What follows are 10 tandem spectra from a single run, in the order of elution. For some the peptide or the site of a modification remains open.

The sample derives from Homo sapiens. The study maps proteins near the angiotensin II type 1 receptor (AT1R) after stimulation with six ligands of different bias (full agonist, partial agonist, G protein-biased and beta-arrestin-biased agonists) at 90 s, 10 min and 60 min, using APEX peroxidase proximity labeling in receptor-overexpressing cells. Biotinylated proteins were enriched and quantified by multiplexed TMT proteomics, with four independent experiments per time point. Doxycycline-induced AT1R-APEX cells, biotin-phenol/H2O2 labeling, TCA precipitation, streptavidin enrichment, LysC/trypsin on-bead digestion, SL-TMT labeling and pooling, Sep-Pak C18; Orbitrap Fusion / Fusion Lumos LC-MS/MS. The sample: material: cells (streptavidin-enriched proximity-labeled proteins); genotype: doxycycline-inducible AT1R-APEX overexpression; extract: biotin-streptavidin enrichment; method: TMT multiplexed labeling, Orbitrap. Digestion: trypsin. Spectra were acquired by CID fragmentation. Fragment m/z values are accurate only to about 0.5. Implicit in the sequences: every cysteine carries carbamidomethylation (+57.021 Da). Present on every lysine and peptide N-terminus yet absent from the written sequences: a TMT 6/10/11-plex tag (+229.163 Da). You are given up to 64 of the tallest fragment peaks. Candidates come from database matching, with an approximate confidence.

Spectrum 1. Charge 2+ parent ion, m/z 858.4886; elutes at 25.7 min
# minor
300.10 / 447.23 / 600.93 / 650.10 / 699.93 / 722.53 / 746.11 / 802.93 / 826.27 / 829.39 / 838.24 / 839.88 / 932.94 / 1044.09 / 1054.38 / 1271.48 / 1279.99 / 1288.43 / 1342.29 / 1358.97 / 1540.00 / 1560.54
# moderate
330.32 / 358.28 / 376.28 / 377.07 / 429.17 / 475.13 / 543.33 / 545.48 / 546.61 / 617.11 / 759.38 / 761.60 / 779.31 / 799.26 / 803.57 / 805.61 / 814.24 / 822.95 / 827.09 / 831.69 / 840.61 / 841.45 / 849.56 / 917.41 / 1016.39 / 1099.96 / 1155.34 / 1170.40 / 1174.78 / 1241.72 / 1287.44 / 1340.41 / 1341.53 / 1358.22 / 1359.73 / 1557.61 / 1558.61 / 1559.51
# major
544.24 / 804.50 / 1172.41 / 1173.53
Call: QAN(deam)GVVGNEAAVK
Est. probability: 0.98
Close rivals: n/a
Mass error: +0.4 ppm; Neutral mass: 1714.963 Da
Peak assignments: b1 or y1-H2O at 358.28, y1 at 376.28, b2 at 429.17, y2 at 475.13, b3 at 544.24, y4 at 617.11, y5 at 746.11, b6 at 799.26, b7-H2O at 838.24, prec-H2O 2+ at 849.56, y7 at 917.41, y8 at 1016.39, b10 at 1170.40, y10 at 1172.41, y10 iso1 at 1173.53, y11 at 1287.44, y11 iso1 at 1288.43, b12 at 1340.41

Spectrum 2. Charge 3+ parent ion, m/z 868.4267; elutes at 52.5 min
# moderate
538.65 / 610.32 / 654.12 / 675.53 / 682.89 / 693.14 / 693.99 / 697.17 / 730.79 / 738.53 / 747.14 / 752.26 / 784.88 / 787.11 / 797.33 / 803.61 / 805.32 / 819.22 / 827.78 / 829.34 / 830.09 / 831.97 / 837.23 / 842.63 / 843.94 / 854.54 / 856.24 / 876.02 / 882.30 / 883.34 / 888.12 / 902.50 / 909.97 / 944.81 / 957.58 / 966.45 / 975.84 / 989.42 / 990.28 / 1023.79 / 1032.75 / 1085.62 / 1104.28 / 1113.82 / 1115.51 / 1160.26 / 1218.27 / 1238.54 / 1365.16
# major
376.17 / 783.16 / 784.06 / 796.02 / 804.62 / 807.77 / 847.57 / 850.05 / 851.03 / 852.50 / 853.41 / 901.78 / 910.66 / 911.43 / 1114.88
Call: TSQNSELN(deam)NM(ox)QDLVEDYK
Est. probability: 0.35
Close rivals: TSQNSELNN(deam)M(ox)QDLVEDYK, probability 0.30; TSQNSELNNM(ox)QDLVEDYK isolated at M+1, probability 0.20; TSQN(deam)SELNNM(ox)QDLVEDYK, probability 0.05
Neutral mass: 2602.258 Da
Peak assignments, taking the likeliest candidate: y1 at 376.17, y3 at 654.12, y9 2+ at 693.14, b5 or b11 2+ at 747.14, y4 at 783.16, y4 iso1 at 784.06, b12 2+ at 804.62, y11 2+ at 807.77, b13-H2O 2+ at 852.50, y5 at 882.30, y5 iso1 at 883.34, b14-H2O 2+ at 901.78, b14 2+ at 910.66, b15-H2O 2+ at 966.45, b7 at 989.42, b16-H2O 2+ at 1023.79, b16 2+ at 1032.75, b8 at 1104.28, b17 2+ at 1114.88, y8 at 1238.54

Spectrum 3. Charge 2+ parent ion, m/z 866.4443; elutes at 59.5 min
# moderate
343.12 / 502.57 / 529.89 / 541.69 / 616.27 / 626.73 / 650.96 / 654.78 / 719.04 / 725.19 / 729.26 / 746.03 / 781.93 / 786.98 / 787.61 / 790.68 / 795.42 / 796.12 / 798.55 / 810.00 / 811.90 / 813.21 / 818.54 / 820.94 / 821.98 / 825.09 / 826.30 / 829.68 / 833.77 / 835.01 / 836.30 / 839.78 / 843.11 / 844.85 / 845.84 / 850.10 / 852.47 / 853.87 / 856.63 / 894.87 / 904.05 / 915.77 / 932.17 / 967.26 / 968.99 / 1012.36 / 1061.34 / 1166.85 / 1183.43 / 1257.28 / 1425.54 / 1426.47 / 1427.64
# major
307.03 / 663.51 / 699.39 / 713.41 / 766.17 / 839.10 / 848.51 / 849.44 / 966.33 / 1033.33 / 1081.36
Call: LQVEPAVDTSGVQC
Est. probability: 0.55
Close rivals: n/a
Neutral mass: 1730.874 Da
Peak assignments: y2 at 307.03, b1 at 343.12, y6 at 650.96, b4 at 699.39, y7 at 766.17, b7 at 966.33, b7 iso1 at 967.26, y10 at 1033.33, b8 at 1081.36, b12 at 1425.54

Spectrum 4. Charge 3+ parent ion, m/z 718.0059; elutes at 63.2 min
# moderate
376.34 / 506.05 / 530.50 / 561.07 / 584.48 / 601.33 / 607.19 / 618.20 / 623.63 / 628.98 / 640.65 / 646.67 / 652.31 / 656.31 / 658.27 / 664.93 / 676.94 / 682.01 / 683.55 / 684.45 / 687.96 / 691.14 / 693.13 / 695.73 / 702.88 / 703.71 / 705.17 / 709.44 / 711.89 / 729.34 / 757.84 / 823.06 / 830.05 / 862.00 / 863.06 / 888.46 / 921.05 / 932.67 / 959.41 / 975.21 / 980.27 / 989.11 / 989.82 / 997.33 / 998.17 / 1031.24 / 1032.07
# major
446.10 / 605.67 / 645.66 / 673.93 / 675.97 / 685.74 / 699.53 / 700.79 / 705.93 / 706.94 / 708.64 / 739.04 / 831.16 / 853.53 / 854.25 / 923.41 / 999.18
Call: unassigned
Neutral mass: 2150.996 Da

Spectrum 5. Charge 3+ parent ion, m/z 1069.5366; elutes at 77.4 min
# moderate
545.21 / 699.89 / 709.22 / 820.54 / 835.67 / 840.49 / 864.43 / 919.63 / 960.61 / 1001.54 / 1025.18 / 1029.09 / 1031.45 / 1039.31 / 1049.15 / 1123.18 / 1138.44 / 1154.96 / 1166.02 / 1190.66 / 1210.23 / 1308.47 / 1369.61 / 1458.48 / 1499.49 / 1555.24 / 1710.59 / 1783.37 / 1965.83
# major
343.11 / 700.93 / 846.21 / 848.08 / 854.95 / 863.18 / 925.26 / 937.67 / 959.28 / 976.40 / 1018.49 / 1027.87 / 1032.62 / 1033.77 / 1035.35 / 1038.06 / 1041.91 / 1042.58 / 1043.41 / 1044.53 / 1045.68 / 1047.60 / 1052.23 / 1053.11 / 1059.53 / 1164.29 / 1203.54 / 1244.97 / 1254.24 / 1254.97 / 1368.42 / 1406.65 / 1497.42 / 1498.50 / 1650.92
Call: ITPEPAVSNTEEPSTTSTASNYPDVLTR
Est. probability: 0.60
Close rivals: n/a
Neutral mass: 3205.588 Da
Peak assignments: b1 at 343.11, y7-NH3 or y16-H2O 2+ at 846.21, y16 2+ at 854.95, y7 at 863.18, y17 2+ at 919.63, y8-H2O at 959.28, y19 2+ at 1035.35, b9 at 1138.44, b22-H2O 2+ at 1244.97, b22 2+ at 1254.24, b11 at 1368.42, b11 iso1 at 1369.61, b12 at 1497.42, b12 iso1 at 1498.50

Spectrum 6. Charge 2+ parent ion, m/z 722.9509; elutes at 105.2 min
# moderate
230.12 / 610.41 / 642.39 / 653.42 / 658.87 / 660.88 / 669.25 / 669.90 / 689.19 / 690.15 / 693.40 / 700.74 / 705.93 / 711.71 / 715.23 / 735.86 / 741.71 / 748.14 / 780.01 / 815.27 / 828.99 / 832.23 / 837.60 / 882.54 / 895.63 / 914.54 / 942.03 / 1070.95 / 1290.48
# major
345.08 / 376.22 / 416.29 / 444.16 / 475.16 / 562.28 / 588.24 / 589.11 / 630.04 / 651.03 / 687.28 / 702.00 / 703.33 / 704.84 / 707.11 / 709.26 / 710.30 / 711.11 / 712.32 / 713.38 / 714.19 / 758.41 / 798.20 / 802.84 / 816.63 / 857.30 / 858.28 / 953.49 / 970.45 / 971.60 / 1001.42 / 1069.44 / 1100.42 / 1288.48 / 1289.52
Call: DVWQVIVK
Est. probability: 0.99
Close rivals: n/a
Mass error: +1.2 ppm; Neutral mass: 1443.887 Da
Peak assignments: b1 at 345.08, y1 at 376.22, a2 at 416.29, b2 at 444.16, y2 at 475.16, y3 at 588.24, y3 iso1 at 589.11, b3 at 630.04, y4 at 687.28, prec-H2O 2+ at 714.19, b4 at 758.41, y5 at 815.27, b5 at 857.30, b5 iso1 at 858.28, b6-NH3 at 953.49, b6 at 970.45, b6 iso1 at 971.60, y6 at 1001.42, b7 at 1069.44, y7 at 1100.42

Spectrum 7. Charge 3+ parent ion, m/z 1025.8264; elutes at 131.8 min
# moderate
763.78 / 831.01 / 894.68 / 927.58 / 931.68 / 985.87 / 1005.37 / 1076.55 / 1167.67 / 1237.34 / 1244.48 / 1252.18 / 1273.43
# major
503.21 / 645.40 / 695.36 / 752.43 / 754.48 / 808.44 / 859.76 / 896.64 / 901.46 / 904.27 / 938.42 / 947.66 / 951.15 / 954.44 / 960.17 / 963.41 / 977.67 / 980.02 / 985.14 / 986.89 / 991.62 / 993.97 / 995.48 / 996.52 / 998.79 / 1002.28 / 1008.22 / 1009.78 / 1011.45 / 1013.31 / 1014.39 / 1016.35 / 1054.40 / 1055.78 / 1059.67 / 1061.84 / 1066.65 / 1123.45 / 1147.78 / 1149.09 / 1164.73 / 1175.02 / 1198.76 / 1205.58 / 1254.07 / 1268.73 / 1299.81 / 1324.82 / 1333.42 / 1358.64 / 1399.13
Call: EESFRDPAEVLGTGAEVDYLEQFGTS
Est. probability: 0.85
Close rivals: n/a
Mass error: +0.5 ppm; Neutral mass: 3074.457 Da; Specificity: one end was not made by the enzyme
Peak assignments: b10 2+ at 695.36, b13 2+ at 831.01, b14 2+ at 859.76, y9 at 1059.67, b18 2+ at 1066.65, b22 2+ at 1333.42, y12 at 1358.64

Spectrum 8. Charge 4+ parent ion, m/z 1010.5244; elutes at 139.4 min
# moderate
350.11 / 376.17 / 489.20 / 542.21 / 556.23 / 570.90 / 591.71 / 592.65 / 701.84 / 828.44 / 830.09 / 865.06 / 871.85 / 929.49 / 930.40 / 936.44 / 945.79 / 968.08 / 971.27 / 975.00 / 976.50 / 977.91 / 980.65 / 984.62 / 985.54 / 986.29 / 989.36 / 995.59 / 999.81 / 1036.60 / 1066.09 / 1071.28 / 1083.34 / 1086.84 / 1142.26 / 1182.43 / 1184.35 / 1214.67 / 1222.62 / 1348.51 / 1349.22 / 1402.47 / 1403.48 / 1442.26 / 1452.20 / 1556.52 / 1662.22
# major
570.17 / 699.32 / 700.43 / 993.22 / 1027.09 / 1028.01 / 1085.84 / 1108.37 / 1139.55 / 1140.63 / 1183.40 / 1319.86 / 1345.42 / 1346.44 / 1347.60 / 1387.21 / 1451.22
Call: YYPTAEEVYGPEVETIVQEEDTQPLTEPIIK
Est. probability: 0.90
Close rivals: n/a
Mass error: +0.7 ppm; Neutral mass: 4038.068 Da
Peak assignments: y4 2+ at 350.11, y1 at 376.17, y2 at 489.20, b2 at 556.23, y8 2+ at 570.17, y4 at 699.32, y4 iso1 at 700.43, b10 2+ at 701.84, y5 at 828.44, y6 at 929.49, y6 iso1 at 930.40, b16-H2O 2+ at 1027.09, b7 at 1083.34, y8 at 1139.55, y8 iso1 at 1140.63, b8 at 1182.43, b9 at 1345.42, b10 at 1402.47

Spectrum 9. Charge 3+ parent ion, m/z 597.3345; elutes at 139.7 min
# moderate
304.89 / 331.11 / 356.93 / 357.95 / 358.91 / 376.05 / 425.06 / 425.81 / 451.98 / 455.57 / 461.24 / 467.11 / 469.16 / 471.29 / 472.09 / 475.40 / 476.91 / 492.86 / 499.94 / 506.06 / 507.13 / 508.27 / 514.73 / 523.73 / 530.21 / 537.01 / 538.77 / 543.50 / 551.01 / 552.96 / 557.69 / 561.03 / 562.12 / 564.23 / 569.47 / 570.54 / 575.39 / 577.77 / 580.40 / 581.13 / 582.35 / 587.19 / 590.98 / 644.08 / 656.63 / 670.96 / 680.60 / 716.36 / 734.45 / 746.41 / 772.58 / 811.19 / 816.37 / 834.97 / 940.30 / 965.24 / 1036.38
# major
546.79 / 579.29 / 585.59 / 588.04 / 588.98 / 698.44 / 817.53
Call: EPLELEVAVEALAR with a sodium ion in place of a proton (+21.982 Da) (unlocalised)
Est. probability: 0.75
Close rivals: n/a
Neutral mass: 1788.982 Da
Peak assignments: a1 at 331.11, y3 or b1 at 358.91, y7 2+ at 376.05, y8 2+ at 425.81, y10 2+ at 546.79, y5 at 581.13, y13 2+ or b11 2+ at 716.36, b5 at 811.19, b6 at 940.30

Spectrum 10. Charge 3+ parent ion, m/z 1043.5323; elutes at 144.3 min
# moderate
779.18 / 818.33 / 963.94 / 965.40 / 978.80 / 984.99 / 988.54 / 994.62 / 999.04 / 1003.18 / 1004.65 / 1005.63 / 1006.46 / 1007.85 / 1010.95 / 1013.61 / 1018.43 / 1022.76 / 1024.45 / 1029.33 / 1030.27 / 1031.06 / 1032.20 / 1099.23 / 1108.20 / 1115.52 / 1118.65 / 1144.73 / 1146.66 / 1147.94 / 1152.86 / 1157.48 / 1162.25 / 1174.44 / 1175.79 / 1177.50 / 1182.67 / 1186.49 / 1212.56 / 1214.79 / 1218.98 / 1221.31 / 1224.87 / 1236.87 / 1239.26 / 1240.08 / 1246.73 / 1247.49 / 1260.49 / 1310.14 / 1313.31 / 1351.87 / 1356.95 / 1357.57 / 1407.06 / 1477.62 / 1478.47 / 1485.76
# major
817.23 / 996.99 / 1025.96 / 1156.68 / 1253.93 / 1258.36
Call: SVTTSASGSENLTLIQQEVDALEELSR with a sodium ion in place of a proton (+21.982 Da) (unlocalised)
Est. probability: 0.40
Close rivals: n/a
Neutral mass: 3127.575 Da
Peak assignments: y9-H2O at 1013.61, b19 2+ at 1099.23, b10-H2O at 1118.65, b20 2+ at 1156.68, y21 2+ at 1177.50, y10 at 1182.67, b23 2+ at 1313.31, y25 2+ at 1357.57, y26 2+ at 1407.06